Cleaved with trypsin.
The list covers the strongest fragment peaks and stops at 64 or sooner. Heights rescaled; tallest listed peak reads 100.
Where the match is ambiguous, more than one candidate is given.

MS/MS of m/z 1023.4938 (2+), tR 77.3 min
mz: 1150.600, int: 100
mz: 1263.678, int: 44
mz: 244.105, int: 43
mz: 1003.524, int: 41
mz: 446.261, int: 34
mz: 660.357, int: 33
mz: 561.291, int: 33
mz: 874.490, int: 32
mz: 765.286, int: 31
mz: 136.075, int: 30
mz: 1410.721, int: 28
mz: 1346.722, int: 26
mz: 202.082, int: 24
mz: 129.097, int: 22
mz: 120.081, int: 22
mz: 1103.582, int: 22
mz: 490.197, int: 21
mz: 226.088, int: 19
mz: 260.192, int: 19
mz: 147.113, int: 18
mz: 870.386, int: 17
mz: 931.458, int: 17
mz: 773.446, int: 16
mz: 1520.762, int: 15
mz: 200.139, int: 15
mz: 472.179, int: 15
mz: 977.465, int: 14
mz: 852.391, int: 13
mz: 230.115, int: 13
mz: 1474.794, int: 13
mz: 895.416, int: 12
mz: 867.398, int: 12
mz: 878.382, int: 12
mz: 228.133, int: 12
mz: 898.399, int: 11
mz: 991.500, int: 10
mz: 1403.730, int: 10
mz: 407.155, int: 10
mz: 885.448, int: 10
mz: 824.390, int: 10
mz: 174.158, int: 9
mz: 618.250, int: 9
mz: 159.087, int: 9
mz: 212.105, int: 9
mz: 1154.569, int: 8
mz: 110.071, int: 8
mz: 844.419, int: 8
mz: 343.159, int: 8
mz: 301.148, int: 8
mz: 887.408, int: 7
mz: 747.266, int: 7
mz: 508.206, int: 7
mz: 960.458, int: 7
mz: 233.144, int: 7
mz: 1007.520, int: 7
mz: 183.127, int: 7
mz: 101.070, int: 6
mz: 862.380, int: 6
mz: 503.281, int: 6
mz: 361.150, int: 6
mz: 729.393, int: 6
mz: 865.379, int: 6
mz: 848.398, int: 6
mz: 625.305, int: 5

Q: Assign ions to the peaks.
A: 147.11 -> y1, 260.19 -> y2, 446.26 -> y4, 561.29 -> y5, 660.36 -> y6, 773.45 -> y7, 874.49 -> y8, 1003.52 -> y9, 1150.60 -> y10, 1263.68 -> y11, 1410.72 -> y12, 407.16 -> b3, 508.21 -> b4, 1346.72 -> y12-CH4SO, 1520.76 -> y13-H2O, 490.20 -> b4-H2O, 618.25 -> b5-H2O, 765.29 -> b6-H2O, 878.38 -> b7-H2O, 212.11 -> int. TQ-H2O, 230.12 -> int. TQ, 101.07 -> Imm-Q, 120.08 -> Imm-F, 136.08 -> Imm-Y

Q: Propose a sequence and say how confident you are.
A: {"ENYTQM[+15.9949]IFETIVDGEIK": 0.99}